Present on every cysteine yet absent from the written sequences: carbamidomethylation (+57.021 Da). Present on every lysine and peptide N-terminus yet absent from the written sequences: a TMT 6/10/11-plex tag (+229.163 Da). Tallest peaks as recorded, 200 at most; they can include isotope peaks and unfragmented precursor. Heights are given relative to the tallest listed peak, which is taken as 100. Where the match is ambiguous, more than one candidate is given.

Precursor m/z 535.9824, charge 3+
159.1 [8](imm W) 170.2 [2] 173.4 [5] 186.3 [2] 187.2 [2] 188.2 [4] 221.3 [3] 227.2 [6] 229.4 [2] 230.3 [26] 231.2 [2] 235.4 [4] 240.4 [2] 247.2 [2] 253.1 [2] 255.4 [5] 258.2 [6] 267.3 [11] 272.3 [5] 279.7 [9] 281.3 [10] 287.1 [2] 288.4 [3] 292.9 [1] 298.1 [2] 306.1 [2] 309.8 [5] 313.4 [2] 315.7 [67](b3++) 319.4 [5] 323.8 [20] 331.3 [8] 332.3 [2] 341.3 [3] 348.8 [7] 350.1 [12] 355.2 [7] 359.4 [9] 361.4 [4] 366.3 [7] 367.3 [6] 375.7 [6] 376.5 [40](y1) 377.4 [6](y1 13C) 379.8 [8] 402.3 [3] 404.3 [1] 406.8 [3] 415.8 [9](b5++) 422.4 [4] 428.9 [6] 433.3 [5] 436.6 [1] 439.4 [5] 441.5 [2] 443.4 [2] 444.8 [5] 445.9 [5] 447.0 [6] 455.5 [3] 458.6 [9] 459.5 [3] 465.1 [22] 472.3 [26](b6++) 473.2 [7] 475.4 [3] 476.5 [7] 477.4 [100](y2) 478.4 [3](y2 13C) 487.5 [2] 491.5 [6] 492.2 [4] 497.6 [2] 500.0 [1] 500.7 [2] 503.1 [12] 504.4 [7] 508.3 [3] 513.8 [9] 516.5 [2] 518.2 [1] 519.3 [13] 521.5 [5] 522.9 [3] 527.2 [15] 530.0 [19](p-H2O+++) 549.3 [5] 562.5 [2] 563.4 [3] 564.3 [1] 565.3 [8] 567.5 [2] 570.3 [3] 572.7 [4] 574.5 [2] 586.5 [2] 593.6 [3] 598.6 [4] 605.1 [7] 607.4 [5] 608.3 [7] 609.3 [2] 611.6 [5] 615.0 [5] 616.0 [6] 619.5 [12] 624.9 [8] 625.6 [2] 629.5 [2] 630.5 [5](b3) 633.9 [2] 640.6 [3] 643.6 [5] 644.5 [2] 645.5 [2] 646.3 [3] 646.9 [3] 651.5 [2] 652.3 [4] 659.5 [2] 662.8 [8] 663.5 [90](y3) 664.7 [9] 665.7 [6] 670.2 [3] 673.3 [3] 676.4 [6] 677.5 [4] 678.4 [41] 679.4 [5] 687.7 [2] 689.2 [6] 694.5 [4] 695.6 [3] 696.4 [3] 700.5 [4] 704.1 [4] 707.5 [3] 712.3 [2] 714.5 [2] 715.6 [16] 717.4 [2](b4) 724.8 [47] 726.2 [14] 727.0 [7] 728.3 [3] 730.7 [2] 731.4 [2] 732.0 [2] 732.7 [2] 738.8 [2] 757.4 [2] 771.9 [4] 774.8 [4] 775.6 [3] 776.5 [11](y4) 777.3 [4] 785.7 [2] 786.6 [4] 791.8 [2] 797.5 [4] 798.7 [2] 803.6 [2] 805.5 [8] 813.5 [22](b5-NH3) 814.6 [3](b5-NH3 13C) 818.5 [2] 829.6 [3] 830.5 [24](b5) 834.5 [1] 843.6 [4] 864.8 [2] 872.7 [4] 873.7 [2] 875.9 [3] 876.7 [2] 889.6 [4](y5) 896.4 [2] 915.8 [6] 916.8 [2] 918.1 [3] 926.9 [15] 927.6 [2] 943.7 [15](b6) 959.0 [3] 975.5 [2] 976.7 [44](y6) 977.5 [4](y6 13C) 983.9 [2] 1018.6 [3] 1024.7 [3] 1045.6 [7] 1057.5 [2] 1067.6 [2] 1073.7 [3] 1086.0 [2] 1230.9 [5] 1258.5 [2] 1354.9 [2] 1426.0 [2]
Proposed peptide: ERN[+0.9840]SILWTK
Conf.: 98%
Runners-up: none in contention
Modified residues: deamidation on N3
Molecular formula: C67[13C]8H122N16[15N]2O20
Calculated mass: 1604.9292 Da
Cleavages seen: 6 of 8
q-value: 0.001
Species: Mus musculus
Precursor neutral mass: 1604.925 Da

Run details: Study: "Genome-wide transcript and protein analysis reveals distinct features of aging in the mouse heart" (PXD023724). Species: Mus musculus. Cross-sectional aging study of hearts from genetically diverse Diversity Outbred mice at 6, 12 and 18 months of age, combining transcriptome and TMT proteome data to find age-related changes and genetic loci modulating them. Ten mice of mixed age and sex were labelled per TMT 10-plex batch, and each batch was fractionated. Peptides were produced with trypsin as the protease. The fragmentation method was CID, and the measurements were made on Orbitrap Fusion. Fragments were measured at unit resolution, so match them within 0.5 m/z.